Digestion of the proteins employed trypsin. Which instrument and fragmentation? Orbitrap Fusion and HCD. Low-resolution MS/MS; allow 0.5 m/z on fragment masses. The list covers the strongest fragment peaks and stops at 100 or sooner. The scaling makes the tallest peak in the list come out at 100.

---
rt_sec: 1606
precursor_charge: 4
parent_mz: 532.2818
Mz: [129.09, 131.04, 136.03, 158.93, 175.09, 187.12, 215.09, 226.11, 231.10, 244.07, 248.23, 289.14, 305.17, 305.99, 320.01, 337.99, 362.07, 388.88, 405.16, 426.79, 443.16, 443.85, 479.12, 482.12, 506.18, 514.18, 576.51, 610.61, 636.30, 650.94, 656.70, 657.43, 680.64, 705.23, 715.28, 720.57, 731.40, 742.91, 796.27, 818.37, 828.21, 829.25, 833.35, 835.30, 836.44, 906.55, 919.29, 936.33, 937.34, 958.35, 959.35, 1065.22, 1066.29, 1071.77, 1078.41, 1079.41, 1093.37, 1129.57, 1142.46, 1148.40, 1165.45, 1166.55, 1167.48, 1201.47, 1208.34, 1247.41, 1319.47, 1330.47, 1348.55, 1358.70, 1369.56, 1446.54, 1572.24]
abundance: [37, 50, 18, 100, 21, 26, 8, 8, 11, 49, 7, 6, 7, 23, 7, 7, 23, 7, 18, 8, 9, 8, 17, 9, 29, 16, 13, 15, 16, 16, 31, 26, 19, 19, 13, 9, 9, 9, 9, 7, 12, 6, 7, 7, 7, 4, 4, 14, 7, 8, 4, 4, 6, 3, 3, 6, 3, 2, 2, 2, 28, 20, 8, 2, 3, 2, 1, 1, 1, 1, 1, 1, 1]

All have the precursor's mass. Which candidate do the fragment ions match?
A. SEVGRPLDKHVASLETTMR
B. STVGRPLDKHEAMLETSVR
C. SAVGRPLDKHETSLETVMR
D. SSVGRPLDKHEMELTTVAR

SAVGRPLDKHETSLETVMR, labeled C.

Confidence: 0.99
Peak identities: [(131.04, "a2"), (158.93, "b2"), (175.09, "y1"), (305.99, "y2"), (405.16, "y3"), (443.16, "a5"), (506.18, "y4"), (656.70, "y17^3 or y11-18^2"), (680.64, "y18^3 or b13-18^2"), (796.27, "b8"), (818.37, "y7-17"), (828.21, "y14^2"), (835.30, "y7"), (919.29, "y8-17"), (936.33, "y8"), (937.34, "y8 iso1")]